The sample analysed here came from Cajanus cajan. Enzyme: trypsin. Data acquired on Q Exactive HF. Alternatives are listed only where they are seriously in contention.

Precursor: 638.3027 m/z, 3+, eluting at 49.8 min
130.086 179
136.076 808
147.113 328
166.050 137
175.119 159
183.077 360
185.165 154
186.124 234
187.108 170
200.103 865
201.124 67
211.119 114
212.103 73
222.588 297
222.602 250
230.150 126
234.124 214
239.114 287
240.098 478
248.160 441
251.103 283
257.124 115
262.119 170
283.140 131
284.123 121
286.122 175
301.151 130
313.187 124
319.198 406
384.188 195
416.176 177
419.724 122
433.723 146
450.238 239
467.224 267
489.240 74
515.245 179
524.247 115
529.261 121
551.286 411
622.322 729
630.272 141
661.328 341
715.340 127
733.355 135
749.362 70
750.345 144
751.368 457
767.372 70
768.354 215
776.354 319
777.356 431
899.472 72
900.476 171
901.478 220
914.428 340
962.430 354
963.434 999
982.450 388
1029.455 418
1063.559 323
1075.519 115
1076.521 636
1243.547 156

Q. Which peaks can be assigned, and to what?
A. {"147.113": "y1 +K", "248.160": "y2 +T", "319.198": "y3 +A", "450.238": "y4 +M", "551.286": "y5 +T", "622.322": "y6 +A", "751.368": "y7 +E", "914.428": "y8 +Y", "1029.455": "y9 +D", "1243.547": "y11 +DV", "257.124": "b2 +QQ", "130.086": "y1-NH3", "230.150": "y2-H2O", "733.355": "y7-H2O", "239.114": "b2-H2O", "240.098": "b2-NH3", "467.224": "b4-H2O", "524.247": "b5-H2O", "767.372": "b7-H2O", "768.354": "b7-NH3", "384.188": "b7-H2O(2+)", "433.723": "b8-H2O(2+)", "982.450": "b9-NH3", "186.124": "int(GK)", "301.151": "int(DGK)", "416.176": "int(DGKD)", "136.076": "imm Y"}

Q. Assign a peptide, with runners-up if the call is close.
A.
1) QQLDGKDVDYEATMATK: near certain

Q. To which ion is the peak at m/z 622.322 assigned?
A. The ion at m/z 622.322 is y6, corresponding to the last 6 residues (ATMATK), charge 1+.

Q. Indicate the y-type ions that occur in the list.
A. y1, y2, y3, y4, y5, y6, y7, y8, y9 and y11.